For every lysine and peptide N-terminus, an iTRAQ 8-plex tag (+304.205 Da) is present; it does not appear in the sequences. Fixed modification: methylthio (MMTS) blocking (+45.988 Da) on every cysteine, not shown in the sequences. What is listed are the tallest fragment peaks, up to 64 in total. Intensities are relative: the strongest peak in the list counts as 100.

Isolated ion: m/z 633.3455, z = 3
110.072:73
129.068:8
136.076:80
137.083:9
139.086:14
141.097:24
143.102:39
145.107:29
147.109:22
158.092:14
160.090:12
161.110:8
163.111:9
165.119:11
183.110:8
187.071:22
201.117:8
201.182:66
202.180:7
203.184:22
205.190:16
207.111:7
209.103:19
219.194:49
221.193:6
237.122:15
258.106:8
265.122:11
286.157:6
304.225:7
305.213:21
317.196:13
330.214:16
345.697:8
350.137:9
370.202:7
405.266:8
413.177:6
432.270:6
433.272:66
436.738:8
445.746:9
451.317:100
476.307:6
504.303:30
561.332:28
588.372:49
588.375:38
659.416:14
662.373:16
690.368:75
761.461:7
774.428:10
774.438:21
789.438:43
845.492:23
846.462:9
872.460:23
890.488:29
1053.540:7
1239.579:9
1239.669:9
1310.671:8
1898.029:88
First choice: QAGEVTYADAHK, confident
Modified residues: only the fixed ones | Molecular formula: C69[13C]14H132N22[15N]2O26 | Bonds covered: 11 of 11 | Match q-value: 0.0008 | Measured neutral mass: 1897.015 Da | Residues whose order the peaks leave open: none
Explained peaks:
110.072  imm. H
136.076  imm. Y
187.071  internal-GE
209.103  internal-AH
258.106  internal-AGE
305.213  tag ion
330.214  y(3)++
350.137  internal-YAD
433.272  b(1)
451.317  y(1)
476.307  a(2)
504.303  b(2)
561.332  b(3)
588.375  y(2)
659.416  y(3)
662.373  a(4)
690.368  b(4)
774.438  y(4)
789.438  b(5)
845.492  y(5)
890.488  b(6)
1053.540  b(7)
1310.671  b(10)
1898.029  p

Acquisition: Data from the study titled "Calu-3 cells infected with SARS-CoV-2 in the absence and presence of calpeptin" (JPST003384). Material from Homo sapiens was analysed. The proteins underwent trypsin digestion. Instrument: TripleTOF 5600.